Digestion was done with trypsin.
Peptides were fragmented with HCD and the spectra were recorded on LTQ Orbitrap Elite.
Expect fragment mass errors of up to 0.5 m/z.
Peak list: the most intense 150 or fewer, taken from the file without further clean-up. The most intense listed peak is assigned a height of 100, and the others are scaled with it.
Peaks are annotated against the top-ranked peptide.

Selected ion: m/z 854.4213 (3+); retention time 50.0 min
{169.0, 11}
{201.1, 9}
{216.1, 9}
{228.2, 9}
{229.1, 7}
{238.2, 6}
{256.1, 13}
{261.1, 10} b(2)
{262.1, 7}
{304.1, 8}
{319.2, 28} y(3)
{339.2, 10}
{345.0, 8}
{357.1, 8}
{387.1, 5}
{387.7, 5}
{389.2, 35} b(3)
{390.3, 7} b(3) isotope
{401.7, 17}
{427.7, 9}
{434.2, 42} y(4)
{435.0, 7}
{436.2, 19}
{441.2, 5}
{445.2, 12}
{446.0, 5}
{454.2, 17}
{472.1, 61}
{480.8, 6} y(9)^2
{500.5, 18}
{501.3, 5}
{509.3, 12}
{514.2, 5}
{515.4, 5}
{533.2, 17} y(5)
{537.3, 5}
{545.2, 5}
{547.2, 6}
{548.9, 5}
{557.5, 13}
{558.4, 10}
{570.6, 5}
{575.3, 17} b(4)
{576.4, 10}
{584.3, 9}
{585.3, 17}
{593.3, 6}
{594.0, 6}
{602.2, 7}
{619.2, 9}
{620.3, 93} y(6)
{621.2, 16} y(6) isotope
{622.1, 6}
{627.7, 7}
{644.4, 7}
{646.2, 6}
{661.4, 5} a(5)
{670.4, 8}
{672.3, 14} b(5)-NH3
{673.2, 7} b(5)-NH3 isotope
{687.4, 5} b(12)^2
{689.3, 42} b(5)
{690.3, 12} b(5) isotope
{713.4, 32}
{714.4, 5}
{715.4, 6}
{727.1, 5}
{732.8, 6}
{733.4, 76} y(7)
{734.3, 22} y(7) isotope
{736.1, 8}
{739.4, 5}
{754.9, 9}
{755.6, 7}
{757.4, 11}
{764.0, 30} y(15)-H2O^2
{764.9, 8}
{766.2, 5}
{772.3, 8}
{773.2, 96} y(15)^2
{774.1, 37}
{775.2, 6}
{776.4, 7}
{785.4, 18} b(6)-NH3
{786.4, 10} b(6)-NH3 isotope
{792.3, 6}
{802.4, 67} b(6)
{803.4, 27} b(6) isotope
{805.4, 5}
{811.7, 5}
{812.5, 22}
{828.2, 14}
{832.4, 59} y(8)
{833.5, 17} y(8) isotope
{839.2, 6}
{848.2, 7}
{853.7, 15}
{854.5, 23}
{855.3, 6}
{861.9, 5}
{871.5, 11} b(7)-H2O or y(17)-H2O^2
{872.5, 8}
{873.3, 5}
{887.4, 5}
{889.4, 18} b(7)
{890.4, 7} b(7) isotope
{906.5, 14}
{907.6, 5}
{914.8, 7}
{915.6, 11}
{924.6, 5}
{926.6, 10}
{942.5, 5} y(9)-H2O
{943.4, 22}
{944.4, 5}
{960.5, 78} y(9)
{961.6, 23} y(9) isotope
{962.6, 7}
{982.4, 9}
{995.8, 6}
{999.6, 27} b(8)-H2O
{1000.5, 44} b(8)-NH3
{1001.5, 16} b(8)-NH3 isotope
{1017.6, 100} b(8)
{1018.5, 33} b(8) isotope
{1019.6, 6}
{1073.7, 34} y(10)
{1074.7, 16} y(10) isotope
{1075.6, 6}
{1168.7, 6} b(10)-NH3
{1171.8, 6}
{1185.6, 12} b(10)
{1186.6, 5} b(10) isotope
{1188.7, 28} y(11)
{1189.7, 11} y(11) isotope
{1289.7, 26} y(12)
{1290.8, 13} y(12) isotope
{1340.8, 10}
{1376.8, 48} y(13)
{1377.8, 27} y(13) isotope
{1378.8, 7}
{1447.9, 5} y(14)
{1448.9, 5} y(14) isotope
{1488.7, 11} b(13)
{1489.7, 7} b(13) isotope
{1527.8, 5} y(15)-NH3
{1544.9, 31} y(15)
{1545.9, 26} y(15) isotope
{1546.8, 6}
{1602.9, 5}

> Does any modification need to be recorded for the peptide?
No modifications to list.

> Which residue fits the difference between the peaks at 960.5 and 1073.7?
Delta = 113.2; match: leucine or isoleucine (L/I) (residue mass 113.1).

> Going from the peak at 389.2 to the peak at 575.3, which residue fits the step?
The interval measures 186.1 and matches tryptophan (W), residue mass 186.1.

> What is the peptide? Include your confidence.
- PYQWNISQPASTDIQVLSVDGDK: 99%

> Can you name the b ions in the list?
b2, b3, b4, b5, b6, b7, b8, b10, b12 and b13.

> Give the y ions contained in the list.
y3, y4, y5, y6, y7, y8, y9, y10, y11, y12, y13, y14 and y15.

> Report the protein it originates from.
Glycoside hydrolase family 43 (Ccel_1972, B8I3H7, Ruminiclostridium cellulolyticum), residues 338 to 360.